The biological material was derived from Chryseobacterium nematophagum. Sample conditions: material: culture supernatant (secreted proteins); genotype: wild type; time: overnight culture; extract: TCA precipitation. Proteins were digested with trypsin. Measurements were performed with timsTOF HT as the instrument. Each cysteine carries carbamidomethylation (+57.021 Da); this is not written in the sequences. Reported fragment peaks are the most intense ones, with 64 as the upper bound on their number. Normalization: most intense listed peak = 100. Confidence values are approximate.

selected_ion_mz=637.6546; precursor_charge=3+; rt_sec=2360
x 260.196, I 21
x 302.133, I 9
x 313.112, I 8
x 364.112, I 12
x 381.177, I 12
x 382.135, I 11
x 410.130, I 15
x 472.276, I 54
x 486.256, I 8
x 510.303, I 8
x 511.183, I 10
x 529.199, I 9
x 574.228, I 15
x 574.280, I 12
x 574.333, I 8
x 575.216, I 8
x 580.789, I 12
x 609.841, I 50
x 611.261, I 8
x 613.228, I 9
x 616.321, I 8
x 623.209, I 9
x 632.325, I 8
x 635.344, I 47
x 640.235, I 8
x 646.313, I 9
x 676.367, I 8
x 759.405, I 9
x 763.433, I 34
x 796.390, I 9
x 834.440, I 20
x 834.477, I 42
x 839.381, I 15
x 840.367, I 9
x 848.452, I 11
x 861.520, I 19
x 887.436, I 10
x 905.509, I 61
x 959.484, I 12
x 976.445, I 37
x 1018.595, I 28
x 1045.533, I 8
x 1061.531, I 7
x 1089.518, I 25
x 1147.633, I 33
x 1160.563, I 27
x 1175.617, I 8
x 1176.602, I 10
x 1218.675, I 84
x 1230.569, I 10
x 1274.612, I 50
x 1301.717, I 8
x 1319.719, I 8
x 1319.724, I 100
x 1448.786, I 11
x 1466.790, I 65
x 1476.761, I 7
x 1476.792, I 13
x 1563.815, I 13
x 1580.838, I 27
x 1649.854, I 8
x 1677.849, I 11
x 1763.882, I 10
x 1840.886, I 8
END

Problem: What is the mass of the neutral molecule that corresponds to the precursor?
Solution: With 1.00728 as the proton mass, (m/z − 1.00728) × 3 = 1909.942 Da.

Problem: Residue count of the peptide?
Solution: 17 residues in total.

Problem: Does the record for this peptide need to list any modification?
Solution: The answer is no.

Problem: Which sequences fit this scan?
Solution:
1. ENSNFTAELAAKYPDIK (prob. 0.99)

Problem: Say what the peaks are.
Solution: y2+ at 260.196; internal TAE at 302.133; b3-H2O+ at 313.112; y4+ at 472.276; b5-H2O+ at 574.228; b5-NH3+ at 575.216; y11++ at 609.841; y5+ at 635.344; y6+ at 763.433; y15++ at 834.440; y7+ at 834.477; y8+ at 905.509; y9+ at 1018.595; y10+ at 1147.633; y11+ at 1218.675; y12-H2O+ at 1301.717; y12+ at 1319.719; y13-H2O+ at 1448.786; y13+ at 1466.790; y14-NH3+ at 1563.815; y14+ at 1580.838; y15-H2O+ at 1649.854; y16-H2O+ at 1763.882

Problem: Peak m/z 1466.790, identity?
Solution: The ion at m/z 1466.790 is y13+, corresponding to the last 13 residues (FTAELAAKYPDIK), charge 1+.